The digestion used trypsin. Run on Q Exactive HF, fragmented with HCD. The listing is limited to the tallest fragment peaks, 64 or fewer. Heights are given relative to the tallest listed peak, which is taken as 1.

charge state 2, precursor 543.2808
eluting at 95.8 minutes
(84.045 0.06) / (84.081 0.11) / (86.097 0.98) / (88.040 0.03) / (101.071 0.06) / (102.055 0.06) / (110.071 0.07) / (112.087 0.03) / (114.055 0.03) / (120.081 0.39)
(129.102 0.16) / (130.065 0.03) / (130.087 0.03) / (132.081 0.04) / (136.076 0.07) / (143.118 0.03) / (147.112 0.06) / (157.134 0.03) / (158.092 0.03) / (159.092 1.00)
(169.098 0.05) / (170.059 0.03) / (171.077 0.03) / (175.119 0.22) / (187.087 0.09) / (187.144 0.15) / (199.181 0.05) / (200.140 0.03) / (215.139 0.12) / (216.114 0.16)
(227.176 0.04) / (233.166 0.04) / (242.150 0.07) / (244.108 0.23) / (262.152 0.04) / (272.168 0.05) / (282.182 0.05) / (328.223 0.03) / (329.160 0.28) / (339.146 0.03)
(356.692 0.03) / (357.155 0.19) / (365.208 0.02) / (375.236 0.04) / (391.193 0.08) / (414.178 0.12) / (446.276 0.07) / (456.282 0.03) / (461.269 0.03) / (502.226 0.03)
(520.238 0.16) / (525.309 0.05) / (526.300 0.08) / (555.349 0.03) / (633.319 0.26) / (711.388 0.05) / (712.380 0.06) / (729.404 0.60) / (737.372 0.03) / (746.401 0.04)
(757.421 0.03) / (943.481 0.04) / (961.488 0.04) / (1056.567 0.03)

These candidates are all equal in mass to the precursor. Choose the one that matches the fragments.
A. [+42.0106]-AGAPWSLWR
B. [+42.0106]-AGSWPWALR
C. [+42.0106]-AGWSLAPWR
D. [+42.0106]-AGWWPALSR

Candidate D. The counts of b and y ions that match are 3 for A, 3 for B, 6 for C and 10 for D.

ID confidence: 99%
What each peak is: 175.12 = y1, 262.15 = y2, 375.24 = y3, 446.28 = y4, 272.17 = y5^2, 729.40 = y6, 365.21 = y6^2, 114.06 = b1, 171.08 = b2, 357.16 = b3, 158.09 = y1-NH3, 525.31 = y5-H2O, 526.30 = y5-NH3, 711.39 = y6-H2O, 712.38 = y6-NH3, 356.69 = y6-NH3^2, 339.15 = b3-H2O, 329.16 = a3, 169.10 = int(PA), 216.11 = int(GW-CO), 244.11 = int(GW), 282.18 = int(PAL), 86.10 = imm. L/I, 112.09 = imm. R-NH3, 159.09 = imm. W